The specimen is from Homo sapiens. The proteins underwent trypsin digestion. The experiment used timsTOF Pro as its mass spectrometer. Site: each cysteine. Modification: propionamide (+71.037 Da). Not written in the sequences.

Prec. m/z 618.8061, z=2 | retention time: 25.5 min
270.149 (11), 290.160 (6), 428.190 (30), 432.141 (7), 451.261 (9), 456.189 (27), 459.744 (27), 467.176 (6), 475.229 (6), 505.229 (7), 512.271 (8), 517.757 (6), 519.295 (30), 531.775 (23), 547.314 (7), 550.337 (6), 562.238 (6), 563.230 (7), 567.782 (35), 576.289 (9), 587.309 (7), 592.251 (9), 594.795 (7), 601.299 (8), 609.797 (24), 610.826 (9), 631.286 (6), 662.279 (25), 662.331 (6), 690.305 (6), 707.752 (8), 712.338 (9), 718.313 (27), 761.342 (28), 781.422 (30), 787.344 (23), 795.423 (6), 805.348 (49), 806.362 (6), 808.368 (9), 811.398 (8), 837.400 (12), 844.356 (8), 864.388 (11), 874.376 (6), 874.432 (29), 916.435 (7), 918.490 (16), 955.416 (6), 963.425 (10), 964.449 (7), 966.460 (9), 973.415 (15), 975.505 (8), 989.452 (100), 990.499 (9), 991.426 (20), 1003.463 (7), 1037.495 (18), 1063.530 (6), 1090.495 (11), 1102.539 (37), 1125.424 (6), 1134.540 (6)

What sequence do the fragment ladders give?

Taking the precursor at m/z 618.8061 with its charge of 2+, we get a neutral mass of 1235.598 Da.

For the y series, read from the C-terminus and start from water plus a proton (19.018):
y(n) 519.295: +500.277 = a gap that this step does not resolve
y(n) 781.422: +262.127 = perhaps V + Y (order unknown)
y(n) 918.490: +137.068 = H
y(n) 975.505: +57.015 = G
From the end of the y ladder to the whole peptide (MH+): 261.10 = perhaps F + N (order unknown)

The b ladder begins at 1.007 (a proton) and is read from the N-terminus:
b(n) 456.189: +455.182 = a gap that this step does not resolve
b(n) 718.313: +262.124 = perhaps V + Y (order unknown)
b(n) 805.348: +87.035 = S
b(n) 991.426: +186.078 = W
b(n) 1090.495: +99.069 = V
Last b ion to MH+ minus water: 128.10 = K

Result: <gap 261.10>GH<gap 262.124>SWVK, incomplete where a mass is shown.

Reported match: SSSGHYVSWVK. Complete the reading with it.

261.10 Da is SSS, whose residues add up to 261.096.
262.124 Da is YV, whose residues add up to 262.132.
Whole peptide: calculated 1235.593 Da, measured 1235.598.

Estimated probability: 0.99
Assignments: a5+ at 428.190; b5+ at 456.189; y7++ at 459.744; y4+ at 519.295; y9++ at 531.775; parent-H2O++ at 609.797; b7+ at 718.313; y6+ at 781.422; b8-H2O+ at 787.344; b8+ at 805.348; y7+ at 918.490; b9-H2O+ at 973.415; y8+ at 975.505; b9+ at 991.426; b10+ at 1090.495